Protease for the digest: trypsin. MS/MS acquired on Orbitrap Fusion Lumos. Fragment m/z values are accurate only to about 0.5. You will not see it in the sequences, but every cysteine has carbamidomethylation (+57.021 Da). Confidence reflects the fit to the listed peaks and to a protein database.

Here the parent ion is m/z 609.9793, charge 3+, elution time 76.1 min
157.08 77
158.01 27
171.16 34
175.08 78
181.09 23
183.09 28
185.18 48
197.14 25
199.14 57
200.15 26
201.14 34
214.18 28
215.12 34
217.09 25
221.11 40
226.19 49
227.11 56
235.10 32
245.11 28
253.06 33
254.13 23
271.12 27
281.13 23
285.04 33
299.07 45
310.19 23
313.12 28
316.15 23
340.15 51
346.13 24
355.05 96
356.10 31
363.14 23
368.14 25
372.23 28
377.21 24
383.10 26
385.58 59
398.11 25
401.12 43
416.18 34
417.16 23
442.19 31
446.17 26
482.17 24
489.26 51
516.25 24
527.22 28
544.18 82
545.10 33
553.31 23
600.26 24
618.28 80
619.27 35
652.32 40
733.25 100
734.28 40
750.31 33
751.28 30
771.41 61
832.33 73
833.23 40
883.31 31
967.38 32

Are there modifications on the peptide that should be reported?
No.

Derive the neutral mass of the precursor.
The calculation (m/z − 1.00728) × 3 returns 1826.916 Da.

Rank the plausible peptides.
KYDHPELIVDESNLR
Estimated confidence: almost certain, 99%

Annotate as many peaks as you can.
175.08 [y_1] | 489.26 [y_4] | 245.11 [y_4++] | 618.28 [y_5] | 733.25 [y_6] | 832.33 [y_7] | 544.18 [b_4] | 883.31 [b_7] | 442.19 [b_7++] | 157.08 [y_1-H2O] | 271.12 [y_2-NH3] | 600.26 [y_5-H2O] | 527.22 [b_4-NH3] | 516.25 [a_4] | 545.10 [b_4 isotope] | 619.27 [y_5 isotope] | 734.28 [y_6 isotope] | 833.23 [y_7 isotope]